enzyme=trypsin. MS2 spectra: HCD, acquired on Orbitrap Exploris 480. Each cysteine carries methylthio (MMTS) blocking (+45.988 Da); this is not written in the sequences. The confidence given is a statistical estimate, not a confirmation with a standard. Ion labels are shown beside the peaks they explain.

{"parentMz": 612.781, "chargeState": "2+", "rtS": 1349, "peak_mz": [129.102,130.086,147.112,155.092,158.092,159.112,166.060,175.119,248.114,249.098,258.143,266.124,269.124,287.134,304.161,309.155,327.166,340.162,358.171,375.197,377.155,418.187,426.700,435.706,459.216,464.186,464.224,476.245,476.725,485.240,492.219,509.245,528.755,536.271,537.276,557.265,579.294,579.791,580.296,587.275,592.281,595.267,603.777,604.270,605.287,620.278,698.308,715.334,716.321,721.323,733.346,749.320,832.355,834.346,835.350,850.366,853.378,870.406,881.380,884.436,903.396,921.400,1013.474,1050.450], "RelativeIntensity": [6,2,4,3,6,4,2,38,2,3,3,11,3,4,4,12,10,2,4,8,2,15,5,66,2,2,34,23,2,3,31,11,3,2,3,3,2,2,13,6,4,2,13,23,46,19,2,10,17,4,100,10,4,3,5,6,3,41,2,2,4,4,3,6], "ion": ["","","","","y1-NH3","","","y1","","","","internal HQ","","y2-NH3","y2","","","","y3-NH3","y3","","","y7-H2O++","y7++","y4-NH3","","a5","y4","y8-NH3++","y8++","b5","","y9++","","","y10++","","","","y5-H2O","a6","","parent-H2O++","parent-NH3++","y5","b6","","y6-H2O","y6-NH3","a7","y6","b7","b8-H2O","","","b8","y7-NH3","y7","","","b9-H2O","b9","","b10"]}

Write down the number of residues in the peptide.
Residues: 11.

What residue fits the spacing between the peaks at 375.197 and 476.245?
The observed gap, 101.048, agrees with the residue mass of threonine (T), 101.048.

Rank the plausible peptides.
[Gln->pyro-Glu]-QGSVHQETAER, probability 99%

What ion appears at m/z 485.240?
For m/z 485.240, the assignment is y8++: the last 8 residues (VHQETAER), charge 2+.

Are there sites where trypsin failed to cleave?
Missed sites: 0.